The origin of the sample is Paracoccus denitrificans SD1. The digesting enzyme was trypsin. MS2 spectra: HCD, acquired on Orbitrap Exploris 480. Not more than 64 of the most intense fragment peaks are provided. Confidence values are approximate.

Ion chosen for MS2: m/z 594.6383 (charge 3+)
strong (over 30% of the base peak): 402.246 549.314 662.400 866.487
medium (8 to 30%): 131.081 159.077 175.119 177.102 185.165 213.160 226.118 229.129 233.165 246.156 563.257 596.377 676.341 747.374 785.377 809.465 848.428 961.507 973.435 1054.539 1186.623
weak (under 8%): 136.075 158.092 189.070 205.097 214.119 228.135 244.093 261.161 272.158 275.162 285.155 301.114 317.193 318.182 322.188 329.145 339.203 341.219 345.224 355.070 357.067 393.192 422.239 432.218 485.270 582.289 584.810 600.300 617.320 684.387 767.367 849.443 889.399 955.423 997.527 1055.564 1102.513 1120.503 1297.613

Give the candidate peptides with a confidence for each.
1) SALGGVDQGMGFLFGVAR	confident, 99%

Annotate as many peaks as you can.
131.081  a2
158.092  y1-NH3
159.077  b2
175.119  y1
177.102  internal-GF-CO
189.070  internal-GM
205.097  internal-GF
214.119  internal-GGV
228.135  internal-LGG
229.129  y2-NH3
233.165  internal-FL-CO
244.093  internal-DQ
246.156  y2
261.161  internal-FL
272.158  b3
275.162  y5++
301.114  internal-DQG
318.182  internal-GFL
329.145  internal-GGVD
345.224  y3
402.246  y4
485.270  b6
549.314  y5
582.289  b7-H2O
600.300  b7
662.400  y6
747.374  y15-NH3++
767.367  b9-H2O
785.377  b9
809.465  y7
866.487  y8
955.423  b11-H2O
973.435  b11
997.527  y9
1054.539  y10
1102.513  b12-H2O
1120.503  b12
1297.613  y12
Probable co-eluting peptide: IVAGVGVPQLTAIMDAAR/3 at m/z 594.67, with b2 213.160, y3 317.193, b4 341.219, y4 432.218, y5 563.257, b7 596.377, y6 676.341, y8 848.428, y9 961.507, y11 1186.623